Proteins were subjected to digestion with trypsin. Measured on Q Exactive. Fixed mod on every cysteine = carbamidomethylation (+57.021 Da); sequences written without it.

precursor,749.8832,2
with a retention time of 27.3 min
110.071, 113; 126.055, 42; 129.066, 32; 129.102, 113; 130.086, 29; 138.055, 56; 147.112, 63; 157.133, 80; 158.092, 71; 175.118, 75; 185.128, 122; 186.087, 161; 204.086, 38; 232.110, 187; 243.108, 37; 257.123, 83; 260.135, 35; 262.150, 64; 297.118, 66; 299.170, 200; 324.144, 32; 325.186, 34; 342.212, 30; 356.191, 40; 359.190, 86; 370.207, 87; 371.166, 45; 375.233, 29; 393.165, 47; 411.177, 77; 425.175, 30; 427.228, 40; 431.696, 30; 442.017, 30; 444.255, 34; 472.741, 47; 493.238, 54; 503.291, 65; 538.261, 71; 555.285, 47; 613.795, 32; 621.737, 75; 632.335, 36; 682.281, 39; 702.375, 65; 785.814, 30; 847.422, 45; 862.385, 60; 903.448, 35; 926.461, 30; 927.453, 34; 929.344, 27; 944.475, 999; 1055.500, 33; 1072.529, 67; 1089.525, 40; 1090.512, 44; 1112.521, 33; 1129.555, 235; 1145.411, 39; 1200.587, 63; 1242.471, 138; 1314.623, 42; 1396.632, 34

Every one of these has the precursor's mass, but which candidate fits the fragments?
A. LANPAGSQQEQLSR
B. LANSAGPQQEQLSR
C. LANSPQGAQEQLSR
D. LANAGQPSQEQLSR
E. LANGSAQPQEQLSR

Option D.

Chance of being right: 0.99
Matched peaks: 129.07 (int. AG), 157.13 (a2), 158.09 (y1-NH3), 175.12 (y1), 185.13 (b2), 186.09 (int. AN), 243.11 (int. NAG), 257.12 (int. ANA), 262.15 (y2), 299.17 (b3), 342.21 (a4), 370.21 (b4), 371.17 (int. NAGQ), 375.23 (y3), 427.23 (b5), 472.74 (y8²⁺), 503.29 (y4), 538.26 (b6-NH3), 555.29 (b6), 632.34 (y5), 847.42 (y7), 926.46 (y8-H2O), 927.45 (y8-NH3), 944.48 (y8), 1055.50 (y9-NH3), 1072.53 (y9), 1112.52 (y10-NH3), 1129.56 (y10), 1200.59 (y11), 1314.62 (y12)